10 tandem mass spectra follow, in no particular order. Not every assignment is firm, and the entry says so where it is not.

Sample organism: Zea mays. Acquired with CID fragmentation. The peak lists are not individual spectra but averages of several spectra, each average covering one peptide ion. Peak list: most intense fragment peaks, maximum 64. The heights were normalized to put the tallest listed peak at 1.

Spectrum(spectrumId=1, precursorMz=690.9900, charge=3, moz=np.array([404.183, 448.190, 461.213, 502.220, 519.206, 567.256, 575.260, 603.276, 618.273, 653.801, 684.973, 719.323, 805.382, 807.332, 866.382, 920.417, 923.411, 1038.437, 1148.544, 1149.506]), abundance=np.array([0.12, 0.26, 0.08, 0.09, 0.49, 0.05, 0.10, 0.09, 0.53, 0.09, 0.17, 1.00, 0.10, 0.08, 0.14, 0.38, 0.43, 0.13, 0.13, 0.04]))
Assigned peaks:
* 404.183 = y3
* 519.206 = y4
* 618.273 = y5
* 719.323 = y6
* 866.382 = y7
* 923.411 = y8
* 1038.437 = y9
* 448.190 = b3
* 805.382 = b6
* 920.417 = b7
* 1148.544 = b9
* 603.276 = b10(2+)
* 567.256 = y10-18(2+)
* 684.973 = p-18(3+)
Likeliest peptide: YHFPFLDLDGFTVDDNR
Estimated confidence: high
Theoretical neutral mass: 2069.9483 Da
Matched intensity: 89%

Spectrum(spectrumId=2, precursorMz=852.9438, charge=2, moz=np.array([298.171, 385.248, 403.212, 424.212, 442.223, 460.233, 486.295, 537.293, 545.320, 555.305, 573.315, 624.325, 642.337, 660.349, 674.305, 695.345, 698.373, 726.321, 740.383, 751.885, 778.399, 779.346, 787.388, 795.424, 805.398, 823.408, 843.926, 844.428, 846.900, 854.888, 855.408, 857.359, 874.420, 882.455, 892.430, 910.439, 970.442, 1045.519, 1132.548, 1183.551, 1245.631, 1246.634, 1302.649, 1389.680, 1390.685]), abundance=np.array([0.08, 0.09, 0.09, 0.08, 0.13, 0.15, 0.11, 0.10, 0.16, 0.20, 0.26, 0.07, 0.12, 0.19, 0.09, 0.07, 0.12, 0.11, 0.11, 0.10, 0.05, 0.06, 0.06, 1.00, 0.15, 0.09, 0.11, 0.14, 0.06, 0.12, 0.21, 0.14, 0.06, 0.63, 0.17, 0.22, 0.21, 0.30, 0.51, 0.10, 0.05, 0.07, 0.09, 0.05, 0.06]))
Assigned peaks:
* 385.248 = y3
* 486.295 = y4
* 698.373 = y6
* 795.424 = y7
* 882.455 = y8
* 1045.519 = y9
* 1132.548 = y10
* 1245.631 = y11
* 1302.649 = y12
* 1389.680 = y13
* 695.345 = y13(2+)
* 751.885 = y14(2+)
* 403.212 = b4
* 460.233 = b5
* 573.315 = b6
* 660.349 = b7
* 823.408 = b8
* 910.439 = b9
* 778.399 = y7-17
* 298.171 = b3-18
* 442.223 = b5-18
* 555.305 = b6-18
* 642.337 = b7-18
* 805.398 = b8-18
* 892.430 = b9-18
* 545.320 = a6
* 843.926 = p-18(2+)
* 844.428 = p-18(2+) iso1
* 1246.634 = y11 iso1
* 1390.685 = y13 iso1
Likeliest peptide: TTLSGISYSPPDTPLR
Estimated confidence: high
Theoretical neutral mass: 1703.8730 Da
Matched intensity: 78%

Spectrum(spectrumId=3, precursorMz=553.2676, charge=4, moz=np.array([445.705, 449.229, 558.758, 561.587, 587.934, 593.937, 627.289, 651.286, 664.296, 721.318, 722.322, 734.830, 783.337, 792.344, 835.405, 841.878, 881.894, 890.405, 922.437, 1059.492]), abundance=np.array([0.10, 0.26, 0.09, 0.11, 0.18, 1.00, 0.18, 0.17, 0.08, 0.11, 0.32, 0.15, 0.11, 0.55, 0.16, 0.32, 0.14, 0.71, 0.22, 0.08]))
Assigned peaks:
* 449.229 = y3
* 651.286 = y5
* 722.322 = y6
* 835.405 = y7
* 922.437 = y8
* 1059.492 = y9
* 558.758 = y10(2+)
* 627.289 = y11(2+)
* 734.830 = y13(2+)
* 792.344 = y14(2+)
* 841.878 = y15(2+)
* 561.587 = y15(3+)
* 890.405 = y16(2+)
* 593.937 = y16(3+)
* 587.934 = b17(3+)
* 783.337 = y14-18(2+)
* 881.894 = y16-17(2+)
* 664.296 = internal PVDSQH
Likeliest peptide: YAPVPVDSQHGHSLASDHHR
Estimated confidence: high
Theoretical neutral mass: 2209.0413 Da
Matched intensity: 96%

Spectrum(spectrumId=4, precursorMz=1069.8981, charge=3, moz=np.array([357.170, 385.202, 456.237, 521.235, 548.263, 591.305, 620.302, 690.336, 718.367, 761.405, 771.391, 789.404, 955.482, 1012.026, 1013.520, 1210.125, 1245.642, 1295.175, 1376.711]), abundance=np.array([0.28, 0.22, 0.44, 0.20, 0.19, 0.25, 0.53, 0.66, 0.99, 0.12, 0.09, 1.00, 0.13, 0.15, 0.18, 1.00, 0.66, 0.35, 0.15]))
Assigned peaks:
* 955.482 = y19(2+)
* 1012.026 = y20(2+)
* 1210.125 = y24(2+)
* 1245.642 = y25(2+)
* 1295.175 = y26(2+)
* 1376.711 = y27(2+)
* 385.202 = b4
* 456.237 = b5
* 718.367 = b7
* 789.404 = b8
* 771.391 = b8-18
* 761.405 = a8
* 357.170 = internal AVDA
Likeliest peptide: VAVDAYVAPEAVLAGQVTVHDGASVWSGAVLR
Estimated confidence: low

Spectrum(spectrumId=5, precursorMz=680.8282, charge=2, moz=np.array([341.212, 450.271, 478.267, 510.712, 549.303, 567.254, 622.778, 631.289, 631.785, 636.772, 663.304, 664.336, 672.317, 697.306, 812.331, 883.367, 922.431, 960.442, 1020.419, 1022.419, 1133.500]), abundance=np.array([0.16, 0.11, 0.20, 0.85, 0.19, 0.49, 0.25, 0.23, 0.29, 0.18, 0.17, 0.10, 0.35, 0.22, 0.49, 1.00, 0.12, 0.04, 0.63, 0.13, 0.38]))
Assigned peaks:
* 697.306 = y5
* 812.331 = y6
* 883.367 = y7
* 1020.419 = y8
* 510.712 = y8(2+)
* 1133.500 = y9
* 567.254 = y9(2+)
* 631.289 = y10(2+)
* 341.212 = b3
* 478.267 = b4
* 549.303 = b5
* 664.336 = b6
* 922.431 = b8
* 622.778 = y10-17(2+)
* 450.271 = a4
* 672.317 = p-17(2+)
* 631.785 = y10(2+) iso1
Likeliest peptide: VQLHADEETYR
Estimated confidence: high
Theoretical neutral mass: 1359.6419 Da
Matched intensity: 92%

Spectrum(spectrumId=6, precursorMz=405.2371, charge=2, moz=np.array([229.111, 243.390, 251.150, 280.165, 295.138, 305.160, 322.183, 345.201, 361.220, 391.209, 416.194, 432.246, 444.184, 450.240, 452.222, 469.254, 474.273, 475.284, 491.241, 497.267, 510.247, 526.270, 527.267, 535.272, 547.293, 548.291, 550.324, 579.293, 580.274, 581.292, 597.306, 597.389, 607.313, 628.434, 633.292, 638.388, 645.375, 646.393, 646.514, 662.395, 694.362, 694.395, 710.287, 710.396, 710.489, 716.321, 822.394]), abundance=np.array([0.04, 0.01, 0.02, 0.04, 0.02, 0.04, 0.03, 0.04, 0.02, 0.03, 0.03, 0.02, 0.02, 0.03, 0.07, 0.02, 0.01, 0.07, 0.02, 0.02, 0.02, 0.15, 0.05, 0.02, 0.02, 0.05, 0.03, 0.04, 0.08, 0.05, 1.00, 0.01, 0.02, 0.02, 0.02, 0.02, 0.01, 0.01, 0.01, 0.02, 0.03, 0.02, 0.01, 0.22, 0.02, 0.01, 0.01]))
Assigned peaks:
* 322.183 = y2
* 469.254 = y3
* 526.270 = y4
* 597.306 = y5
* 710.396 = y6
* 305.160 = y2-17
* 452.222 = y3-17
* 580.274 = y5-17
* 295.138 = internal FF
* 527.267 = y4 iso1
Likeliest peptide: VLAGFFR
Estimated confidence: high
Theoretical neutral mass: 808.4596 Da
Matched intensity: 65%

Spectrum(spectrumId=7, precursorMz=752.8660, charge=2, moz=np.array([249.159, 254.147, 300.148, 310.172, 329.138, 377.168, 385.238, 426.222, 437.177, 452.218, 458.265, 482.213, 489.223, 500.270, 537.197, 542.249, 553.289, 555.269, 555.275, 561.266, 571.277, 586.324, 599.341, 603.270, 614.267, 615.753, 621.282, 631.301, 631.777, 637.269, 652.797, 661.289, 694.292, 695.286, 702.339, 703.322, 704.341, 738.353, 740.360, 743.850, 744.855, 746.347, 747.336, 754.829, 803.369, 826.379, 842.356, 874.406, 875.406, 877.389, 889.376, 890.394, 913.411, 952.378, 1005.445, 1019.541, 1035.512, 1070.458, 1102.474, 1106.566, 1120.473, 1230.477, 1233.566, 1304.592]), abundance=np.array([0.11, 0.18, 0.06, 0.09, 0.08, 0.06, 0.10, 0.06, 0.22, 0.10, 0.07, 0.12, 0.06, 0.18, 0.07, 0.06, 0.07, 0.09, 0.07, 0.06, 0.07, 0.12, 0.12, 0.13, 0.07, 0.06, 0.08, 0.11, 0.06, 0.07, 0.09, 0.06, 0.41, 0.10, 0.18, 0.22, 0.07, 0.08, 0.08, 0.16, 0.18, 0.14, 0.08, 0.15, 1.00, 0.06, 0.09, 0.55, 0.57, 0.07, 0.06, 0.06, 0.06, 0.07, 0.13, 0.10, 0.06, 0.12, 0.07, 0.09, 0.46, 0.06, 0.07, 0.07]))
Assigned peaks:
* 458.265 = y4
* 586.324 = y6
* 746.347 = y7
* 803.369 = y8
* 874.406 = y9
* 1005.445 = y10
* 1120.473 = y11
* 1233.566 = y12
* 1304.592 = y13
* 652.797 = y13(2+)
* 703.322 = y14(2+)
* 385.238 = b4
* 500.270 = b5
* 631.301 = b6
* 702.339 = b7
* 254.147 = b3-18
* 743.850 = p-18(2+)
* 300.148 = internal ALD
* 875.406 = y9 iso1
Likeliest peptide: VTALDMAGC(+57.02)GASPVR
Estimated confidence: high
Theoretical neutral mass: 1503.7174 Da
Matched intensity: 52%

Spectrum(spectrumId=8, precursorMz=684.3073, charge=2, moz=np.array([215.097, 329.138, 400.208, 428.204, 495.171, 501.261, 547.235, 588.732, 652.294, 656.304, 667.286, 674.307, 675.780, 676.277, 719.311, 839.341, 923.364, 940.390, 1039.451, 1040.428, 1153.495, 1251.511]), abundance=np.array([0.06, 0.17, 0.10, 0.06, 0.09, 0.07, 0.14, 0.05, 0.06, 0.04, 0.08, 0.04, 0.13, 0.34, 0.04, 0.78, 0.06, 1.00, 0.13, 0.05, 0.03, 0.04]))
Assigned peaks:
* 547.235 = y4
* 676.277 = y5
* 839.341 = y6
* 940.390 = y7
* 1039.451 = y8
* 1153.495 = y9
* 215.097 = b2
* 329.138 = b3
* 428.204 = b4
* 923.364 = y7-17
* 1251.511 = y10-17
* 674.307 = b6-18
* 400.208 = a4
* 675.780 = p-17(2+)
Likeliest peptide: VDNVTYEEDQR
Estimated confidence: high
Theoretical neutral mass: 1366.6001 Da
Matched intensity: 87%

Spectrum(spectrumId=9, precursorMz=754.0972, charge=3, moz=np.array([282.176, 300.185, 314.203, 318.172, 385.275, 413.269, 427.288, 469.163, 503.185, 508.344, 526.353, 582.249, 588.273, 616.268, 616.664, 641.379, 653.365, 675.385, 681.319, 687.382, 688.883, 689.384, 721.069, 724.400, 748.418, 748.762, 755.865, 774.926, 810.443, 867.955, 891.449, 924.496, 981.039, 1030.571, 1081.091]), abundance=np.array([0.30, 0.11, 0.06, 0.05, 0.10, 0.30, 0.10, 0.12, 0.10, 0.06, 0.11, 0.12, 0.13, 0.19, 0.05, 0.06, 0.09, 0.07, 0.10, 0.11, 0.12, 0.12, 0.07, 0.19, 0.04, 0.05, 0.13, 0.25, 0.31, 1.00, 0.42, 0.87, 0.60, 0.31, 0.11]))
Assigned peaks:
* 653.365 = y11(2+)
* 688.883 = y12(2+)
* 724.400 = y13(2+)
* 774.926 = y14(2+)
* 810.443 = y15(2+)
* 867.955 = y16(2+)
* 924.496 = y17(2+)
* 981.039 = y18(2+)
* 1030.571 = y19(2+)
* 687.382 = y19(3+)
* 1081.091 = y20(2+)
* 721.069 = y20(3+)
* 300.185 = b3
* 413.269 = b4
* 526.353 = b5
* 641.379 = b6
* 282.176 = b3-18
* 508.344 = b5-18
* 385.275 = a4
* 748.418 = p-17(3+)
* 314.203 = internal TVL
* 427.288 = internal TVLI
* 689.384 = y12(2+) iso1
* 748.762 = p-17(3+) iso1
Likeliest peptide: VTVLIDATAAARPEIHLSNIR
Estimated confidence: high
Theoretical neutral mass: 2259.2699 Da
Matched intensity: 79%

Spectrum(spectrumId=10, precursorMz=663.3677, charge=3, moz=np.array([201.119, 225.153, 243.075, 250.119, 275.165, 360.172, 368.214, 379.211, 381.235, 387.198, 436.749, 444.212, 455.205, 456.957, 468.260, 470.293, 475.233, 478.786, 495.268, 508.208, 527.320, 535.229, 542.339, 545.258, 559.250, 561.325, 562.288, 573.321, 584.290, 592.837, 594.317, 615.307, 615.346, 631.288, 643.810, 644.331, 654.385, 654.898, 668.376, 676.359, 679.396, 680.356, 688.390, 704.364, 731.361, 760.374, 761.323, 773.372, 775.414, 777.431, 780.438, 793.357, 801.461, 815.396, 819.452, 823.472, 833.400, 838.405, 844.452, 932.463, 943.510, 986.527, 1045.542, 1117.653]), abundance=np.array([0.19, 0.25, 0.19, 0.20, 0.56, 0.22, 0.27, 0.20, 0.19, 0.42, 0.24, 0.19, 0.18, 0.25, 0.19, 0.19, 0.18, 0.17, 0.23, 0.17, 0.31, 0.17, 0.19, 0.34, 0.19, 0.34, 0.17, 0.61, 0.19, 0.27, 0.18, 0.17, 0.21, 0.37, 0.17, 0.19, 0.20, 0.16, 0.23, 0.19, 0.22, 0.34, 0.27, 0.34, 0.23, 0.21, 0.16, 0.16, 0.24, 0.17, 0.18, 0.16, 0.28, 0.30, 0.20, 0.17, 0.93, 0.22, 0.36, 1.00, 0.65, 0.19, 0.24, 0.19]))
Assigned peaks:
* 275.165 = y3
* 573.321 = y6
* 704.364 = y7
* 833.400 = y8
* 932.463 = y9
* 1045.542 = y10
* 470.293 = b5
* 688.390 = b7
* 775.414 = b8
* 943.510 = b10
* 815.396 = y8-18
* 381.235 = b4-18
Likeliest peptide: VSLVAAFSPAIVEMGLQAGK
Estimated confidence: fairly high
Theoretical neutral mass: 1987.0812 Da
Matched intensity: 33%